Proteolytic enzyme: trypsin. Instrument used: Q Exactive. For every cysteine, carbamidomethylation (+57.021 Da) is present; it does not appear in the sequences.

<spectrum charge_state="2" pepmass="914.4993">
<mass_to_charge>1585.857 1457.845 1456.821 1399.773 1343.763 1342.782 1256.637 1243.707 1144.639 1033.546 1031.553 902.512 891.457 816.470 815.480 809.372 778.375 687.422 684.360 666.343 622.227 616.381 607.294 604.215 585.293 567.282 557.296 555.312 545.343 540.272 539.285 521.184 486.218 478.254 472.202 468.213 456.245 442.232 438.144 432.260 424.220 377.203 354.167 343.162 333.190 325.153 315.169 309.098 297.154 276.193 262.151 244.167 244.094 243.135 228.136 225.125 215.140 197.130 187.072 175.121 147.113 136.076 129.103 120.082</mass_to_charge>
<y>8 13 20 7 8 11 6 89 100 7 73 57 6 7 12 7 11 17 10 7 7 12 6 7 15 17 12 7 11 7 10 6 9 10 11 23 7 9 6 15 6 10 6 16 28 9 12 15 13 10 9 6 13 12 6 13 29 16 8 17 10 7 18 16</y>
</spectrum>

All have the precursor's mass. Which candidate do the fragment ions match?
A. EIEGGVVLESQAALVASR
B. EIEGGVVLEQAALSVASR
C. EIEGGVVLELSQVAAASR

Option A: EIEGGVVLESQAALVASR. In terms of matched b and y ions, the counts are 19 for A, 16 for B and 15 for C.

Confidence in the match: 99%
Fragment annotation:
1144.639 → y11
1243.707 → y12
1031.553 → y10
902.512 → y9
215.140 → a2
333.190 → y3
468.213 → b5-H2O
1456.821 → y15
567.282 → b6-H2O
687.422 → y7
175.121 → y1
343.162 → internal-EGGV
432.260 → y4
585.293 → b6
244.094 → internal-EGG
225.125 → b2-H2O
616.381 → y6
557.296 → a6
815.480 → y8
243.135 → b2
545.343 → y5
1342.782 → y13
684.360 → b7
262.151 → y2
486.218 → b5
187.072 → internal-EG
1585.857 → y16
666.343 → b7-H2O
354.167 → b3-H2O